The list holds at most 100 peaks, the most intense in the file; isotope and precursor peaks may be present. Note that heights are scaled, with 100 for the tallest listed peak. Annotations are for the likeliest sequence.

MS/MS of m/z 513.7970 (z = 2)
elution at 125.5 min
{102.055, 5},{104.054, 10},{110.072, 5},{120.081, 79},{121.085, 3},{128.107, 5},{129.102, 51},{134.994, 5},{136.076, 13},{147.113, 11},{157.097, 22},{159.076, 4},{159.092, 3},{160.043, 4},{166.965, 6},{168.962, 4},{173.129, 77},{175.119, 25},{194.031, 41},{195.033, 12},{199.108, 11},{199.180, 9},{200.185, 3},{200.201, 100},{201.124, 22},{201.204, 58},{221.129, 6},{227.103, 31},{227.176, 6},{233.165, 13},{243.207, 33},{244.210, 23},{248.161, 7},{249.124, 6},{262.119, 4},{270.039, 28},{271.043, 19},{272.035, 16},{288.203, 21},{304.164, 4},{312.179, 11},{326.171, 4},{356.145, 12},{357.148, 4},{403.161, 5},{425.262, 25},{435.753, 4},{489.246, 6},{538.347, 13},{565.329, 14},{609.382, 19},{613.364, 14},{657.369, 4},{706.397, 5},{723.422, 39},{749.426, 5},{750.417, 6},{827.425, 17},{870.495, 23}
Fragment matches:
175.119 y1
312.179 y2
425.262 y3
538.347 y4
609.382 y5
723.422 y6
870.495 y7
435.753 y7(2+)
157.097 b1
304.164 b2
489.246 b4
706.397 y6-NH3
129.102 a1
110.072 immonium H
120.081 immonium F
121.085 immonium F 13C
Match: (+43.01)-LFNAIIHR
Assignment confidence: 0.85
Molecular formula: C47H75N15O11; Monoisotopic mass: 1025.5770 Da; Precursor error: +2.3 ppm; Backbone bonds with an ion: 7 of 7; Organism: Homo sapiens; Neutral mass: 1025.579 Da

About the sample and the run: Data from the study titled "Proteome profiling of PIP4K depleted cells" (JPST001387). The biological material was derived from Homo sapiens. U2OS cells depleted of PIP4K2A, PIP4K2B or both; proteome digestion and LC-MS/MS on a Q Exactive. Experimental condition: strain: U2OS; material: cells. Digestion protease: trypsin. Instrument used: Q Exactive.